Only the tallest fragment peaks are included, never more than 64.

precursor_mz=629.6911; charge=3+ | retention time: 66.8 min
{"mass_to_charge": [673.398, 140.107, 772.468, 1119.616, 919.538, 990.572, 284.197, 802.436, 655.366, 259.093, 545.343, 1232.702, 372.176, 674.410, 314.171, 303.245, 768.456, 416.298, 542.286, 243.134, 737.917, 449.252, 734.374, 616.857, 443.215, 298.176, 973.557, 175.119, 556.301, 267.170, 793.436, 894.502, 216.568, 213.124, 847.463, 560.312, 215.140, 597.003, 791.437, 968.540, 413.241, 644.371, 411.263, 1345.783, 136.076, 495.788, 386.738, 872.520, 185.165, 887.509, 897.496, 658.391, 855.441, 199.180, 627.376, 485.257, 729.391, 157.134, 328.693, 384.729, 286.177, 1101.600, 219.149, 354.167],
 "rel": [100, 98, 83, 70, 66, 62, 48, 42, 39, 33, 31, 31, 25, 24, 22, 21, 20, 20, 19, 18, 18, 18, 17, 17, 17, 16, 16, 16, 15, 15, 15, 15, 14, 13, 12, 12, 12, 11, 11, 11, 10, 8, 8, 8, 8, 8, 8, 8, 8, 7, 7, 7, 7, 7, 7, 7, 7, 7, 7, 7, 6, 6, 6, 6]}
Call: VK(prop)EEIIEAFVQELRK 0.85
Modifications: propionylation on K2; Calculated mass: 1886.0513 Da; Intensity explained: 74%; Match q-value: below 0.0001; Protein: Vasodilator-stimulated phosphoprotein (VASP, P50552); Position in protein: 362-376; Residues whose order the peaks leave open: L13-K15
Marked peaks: 416.298 = y3, 545.343 = y4, 673.398 = y5, 772.468 = y6, 386.738 = y6^2+, 919.538 = y7, 990.572 = y8, 495.788 = y8^2+, 1119.616 = y9, 560.312 = y9^2+, 1232.702 = y10, 616.857 = y10^2+, 1345.783 = y11, 737.917 = y12^2+, 802.436 = y13^2+, 894.502 = y14^2+, 284.197 = b2, 413.241 = b3, 542.286 = b4, 655.366 = b5, 768.456 = b6, 384.729 = b6^2+, 897.496 = b7, 449.252 = b7^2+, 968.540 = b8, 328.693 = y5-17^2+, 973.557 = y8-17, 1101.600 = y9-18, 793.436 = y13-18^2+, 267.170 = b2-17, 627.376 = a5, 215.140 = internal-EI-28, 243.134 = internal-EI, 259.093 = internal-EE, 286.177 = internal-K(prop)E-28, 314.171 = internal-K(prop)E, 354.167 = internal-EEI-18, 372.176 = internal-EEI, 443.215 = internal-K(prop)EE, 556.301 = internal-K(prop)EEI

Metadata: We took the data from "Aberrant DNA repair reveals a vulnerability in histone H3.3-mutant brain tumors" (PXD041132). The specimen is from Homo sapiens. Total extracts run on SDS-PAGE; histone and SNAP-H3.3 bands excised, propionylated, trypsin digested, C8 StageTip cleaned; C18 nanoLC 50-min gradient, Q Exactive HF DDA top10. The sample: strain: U2OS; material: cells (histone gel bands from total extract). Protein digestion was performed with trypsin. Instrument used: Q Exactive HF. Fragmentation used: HCD.